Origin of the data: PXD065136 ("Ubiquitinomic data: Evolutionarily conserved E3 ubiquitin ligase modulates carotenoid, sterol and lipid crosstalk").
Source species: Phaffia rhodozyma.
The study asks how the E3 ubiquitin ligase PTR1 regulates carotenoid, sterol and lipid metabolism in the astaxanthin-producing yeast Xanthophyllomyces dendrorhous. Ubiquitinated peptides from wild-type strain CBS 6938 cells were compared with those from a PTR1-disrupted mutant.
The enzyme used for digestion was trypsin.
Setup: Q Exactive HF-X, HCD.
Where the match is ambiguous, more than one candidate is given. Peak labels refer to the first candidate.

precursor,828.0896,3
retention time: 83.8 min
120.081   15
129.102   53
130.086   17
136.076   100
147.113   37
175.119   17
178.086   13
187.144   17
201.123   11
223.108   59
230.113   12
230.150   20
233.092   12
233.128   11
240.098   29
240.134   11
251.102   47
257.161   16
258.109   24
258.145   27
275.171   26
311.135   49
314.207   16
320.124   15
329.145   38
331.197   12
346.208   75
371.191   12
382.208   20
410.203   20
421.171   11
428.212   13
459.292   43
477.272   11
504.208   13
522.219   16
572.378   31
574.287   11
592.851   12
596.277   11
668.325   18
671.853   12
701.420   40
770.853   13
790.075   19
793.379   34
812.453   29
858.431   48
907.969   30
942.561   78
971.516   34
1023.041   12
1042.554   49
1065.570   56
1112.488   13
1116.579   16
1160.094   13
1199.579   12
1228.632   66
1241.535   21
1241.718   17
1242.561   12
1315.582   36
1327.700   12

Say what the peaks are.
129.102 y1-H2O, 130.086 y1-NH3, 136.076 immonium Y, 147.113 y1, 223.108 a2, 230.113 int(QE-CO), 230.150 y4++, 233.092 b2-H2O, 240.098 int(QE-H2O), 251.102 b2, 257.161 y2-H2O, 258.109 int(QE), 258.145 y2-NH3, 275.171 y2, 320.124 b3-H2O, 331.197 int(TTK), 346.208 y3, 371.191 int(IQE), 421.171 b4-H2O, 459.292 y4, 522.219 b5-H2O, 572.378 y5, 592.851 y9++, 668.325 b6, 701.420 y6, 770.853 b13++, 812.453 y7-NH3, 907.969 y15++, 942.561 y8, 1112.488 b10, 1116.579 y19++, 1160.094 y20++, 1241.535 b11, 1241.718 y10

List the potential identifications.
#1 YSSTTKPESMEGK(+114.04)IQELLAQK, very strong

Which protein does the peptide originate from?
Glutathione peroxidase (A0A0F7SFK9), residues 146 to 166.

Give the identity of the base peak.
m/z: 136.076 | Ion: immonium Y | Description: the immonium ion of tyrosine

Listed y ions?
y1, y2, y3, y4, y5, y6, y8, y9, y10, y15, y19 and y20.

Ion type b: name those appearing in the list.
b2, b6, b10, b11 and b13.